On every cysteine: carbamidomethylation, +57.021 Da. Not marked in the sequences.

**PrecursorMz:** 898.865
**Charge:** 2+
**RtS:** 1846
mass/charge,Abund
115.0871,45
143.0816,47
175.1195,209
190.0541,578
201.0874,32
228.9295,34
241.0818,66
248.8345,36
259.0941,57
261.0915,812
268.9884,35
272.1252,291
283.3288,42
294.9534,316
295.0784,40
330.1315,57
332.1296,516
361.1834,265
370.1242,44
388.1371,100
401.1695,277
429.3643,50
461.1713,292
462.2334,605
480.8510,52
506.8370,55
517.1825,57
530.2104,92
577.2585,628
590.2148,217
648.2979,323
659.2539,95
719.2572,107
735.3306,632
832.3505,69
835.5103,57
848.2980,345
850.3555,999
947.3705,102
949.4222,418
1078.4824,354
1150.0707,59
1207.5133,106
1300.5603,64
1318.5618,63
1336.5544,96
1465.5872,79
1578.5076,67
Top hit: [+42.0106]-M[+15.9949]AAEEEEVDSADTGER - 99%
Chemical formula: C69H109N19O35S | Share of listed intensity explained: 85% | Cleavages seen: 14 of 15 | Source protein: 1-acylglycerol-3-phosphate O-acyltransferase ABHD5 (ABHD5, Q8WTS1) | Location: 1-16 | Stretches of unproven order: G14-E15
Matched peaks:
115.0871 AA-28 internal
143.0816 AA internal
175.1195 y1
190.0541 b1
201.0874 AE internal
241.0818 EE-18 internal
259.0941 EE internal
261.0915 b2
272.1252 AAE internal
330.1315 AEE internal
332.1296 b3
361.1834 y3
370.1242 EEE-18 internal
388.1371 EEE internal
401.1695 AAEE internal
461.1713 b4
462.2334 y4
517.1825 EEEE internal
577.2585 y5
590.2148 b5
648.2979 y6
719.2572 b6
735.3306 y7
832.3505 y8-18
848.2980 b7
850.3555 y8
947.3705 b8
949.4222 y9
1207.5133 y11
1336.5544 y12
1465.5872 y13

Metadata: Source organism: Homo sapiens. The peptides come from proteins digested with trypsin. Fragmentation was done with HCD.